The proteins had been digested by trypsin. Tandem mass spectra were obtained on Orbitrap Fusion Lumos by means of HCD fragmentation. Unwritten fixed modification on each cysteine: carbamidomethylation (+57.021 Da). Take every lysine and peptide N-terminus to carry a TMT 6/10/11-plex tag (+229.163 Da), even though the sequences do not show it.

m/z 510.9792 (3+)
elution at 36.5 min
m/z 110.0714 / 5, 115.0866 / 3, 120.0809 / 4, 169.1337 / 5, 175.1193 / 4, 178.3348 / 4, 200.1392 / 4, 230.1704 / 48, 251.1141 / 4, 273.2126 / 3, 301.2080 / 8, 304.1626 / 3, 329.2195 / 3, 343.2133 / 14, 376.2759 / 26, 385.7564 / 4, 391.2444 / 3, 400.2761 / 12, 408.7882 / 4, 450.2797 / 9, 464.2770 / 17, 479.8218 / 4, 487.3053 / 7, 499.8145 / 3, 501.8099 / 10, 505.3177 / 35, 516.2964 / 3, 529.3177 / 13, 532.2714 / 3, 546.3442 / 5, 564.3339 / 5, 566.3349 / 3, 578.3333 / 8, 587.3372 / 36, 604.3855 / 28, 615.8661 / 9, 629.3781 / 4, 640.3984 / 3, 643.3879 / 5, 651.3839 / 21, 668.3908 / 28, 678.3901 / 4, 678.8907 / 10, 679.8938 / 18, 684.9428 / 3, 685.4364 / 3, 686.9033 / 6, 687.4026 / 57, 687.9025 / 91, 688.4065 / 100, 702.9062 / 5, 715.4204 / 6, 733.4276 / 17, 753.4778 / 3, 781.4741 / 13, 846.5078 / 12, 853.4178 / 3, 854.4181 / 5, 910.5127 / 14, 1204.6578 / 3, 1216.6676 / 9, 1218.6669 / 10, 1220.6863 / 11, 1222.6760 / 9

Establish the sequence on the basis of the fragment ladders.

The precursor ion at m/z 510.9792 carries charge 3+, so its neutral mass is 1529.916 Da.

y-ion series, C-terminus onward, starting at 19.018 (water plus a proton):
y1 376.2759: +357.2581 = K(+229.16)
y2 505.3177: +129.0418 = E
y3 604.3855: +99.0678 = V
y4 733.4276: +129.0421 = E
y5 846.5078: +113.0802 = L/I
How far from the last y ion to MH+? 684.42 = an unread stretch

Series: b; read from: N-terminus; start: a proton (1.007):
b1 301.2080: +300.2007 = A with the terminal +229.16
b2 400.2761: +99.0681 = V
b3 529.3177: +129.0416 = E

b 529.3177 plus y 846.5078 differs from the neutral mass plus two protons by 156.10 = R

The spectrum matches AVERLEVEK, whose calculated mass is 1529.918 Da. The steps do not tell L from I, so the letters chosen there are not shown by the ladders.

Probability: 99%
Peaks accounted for:
230.1704,cleaved tag
505.3177,y2
668.3908,b4-NH3
604.3855,y3
376.2759,y1
733.4276,y4
464.2770,b6^2
343.2133,b4^2
910.5127,b6-NH3
529.3177,b3
781.4741,b5-NH3
400.2761,b2
846.5078,y5
501.8099,y6^2
615.8661,y8^2
578.3333,b8^2
301.2080,b1
487.3053,y2-H2O
715.4204,y4-H2O
273.2126,a1
566.3349,y7^2
391.2444,b5-NH3^2